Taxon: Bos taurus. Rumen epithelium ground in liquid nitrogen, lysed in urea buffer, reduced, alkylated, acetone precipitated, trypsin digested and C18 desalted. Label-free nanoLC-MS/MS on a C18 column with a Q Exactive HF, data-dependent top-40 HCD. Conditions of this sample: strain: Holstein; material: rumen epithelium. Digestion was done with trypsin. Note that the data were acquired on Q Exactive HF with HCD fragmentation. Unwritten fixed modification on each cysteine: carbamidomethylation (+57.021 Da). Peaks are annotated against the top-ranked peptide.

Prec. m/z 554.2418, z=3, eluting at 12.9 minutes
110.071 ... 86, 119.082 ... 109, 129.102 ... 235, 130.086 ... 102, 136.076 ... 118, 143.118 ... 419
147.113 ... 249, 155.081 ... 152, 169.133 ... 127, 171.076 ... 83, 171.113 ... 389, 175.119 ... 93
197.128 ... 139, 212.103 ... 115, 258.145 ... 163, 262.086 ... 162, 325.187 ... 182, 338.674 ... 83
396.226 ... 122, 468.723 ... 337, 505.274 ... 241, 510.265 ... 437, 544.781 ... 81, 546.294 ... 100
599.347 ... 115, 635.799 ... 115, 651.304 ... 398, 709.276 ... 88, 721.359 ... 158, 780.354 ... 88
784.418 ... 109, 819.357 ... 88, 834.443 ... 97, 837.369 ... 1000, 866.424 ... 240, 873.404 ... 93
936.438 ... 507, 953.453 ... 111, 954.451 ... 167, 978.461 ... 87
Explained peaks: 147.11 y1 | 866.42 y7 | 953.45 y8 | 635.80 y11²⁺ | 262.09 b2 | 129.10 y1-H2O | 130.09 y1-NH3 | 936.44 y8-NH3 | 468.72 y8-NH3²⁺ | 136.08 imm Y
Putative IDs:
#1 TCEPGYSPSYKEDK (prob. 0.90)
Modifications: only the fixed ones
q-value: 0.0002